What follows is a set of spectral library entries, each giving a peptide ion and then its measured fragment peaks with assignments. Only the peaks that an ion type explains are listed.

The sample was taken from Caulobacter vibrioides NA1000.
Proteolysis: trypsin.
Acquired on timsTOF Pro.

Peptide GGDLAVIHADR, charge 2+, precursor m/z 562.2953
1123.583 100 (precursor)
498.240 82 (y4)
710.398 71 (y6)
611.329 44 (y5)
414.200 24 (b5)
306.167 23 (y5^2+)
764.401 19 (y7-NH3)
533.786 15 (y10^2+)
593.319 12 (y5-H2O)
781.434 9 (y7)
763.413 3 (b8)
Estimated probability: 0.99

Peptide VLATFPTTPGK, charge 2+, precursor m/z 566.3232
600.334 100 (y6)
919.492 64 (y9)
747.402 48 (y7)
848.454 22 (y8)
557.325 19 (precursor-H2O^2+)
284.198 15 (b3)
402.241 11 (y4)
532.316 10 (b5)
301.187 9 (y3)
385.248 9 (b4)
384.226 8 (y4-H2O)
1032.563 8 (y10)
367.235 8 (b4-H2O)
902.480 5 (y9-NH3)
Estimated probability: 0.99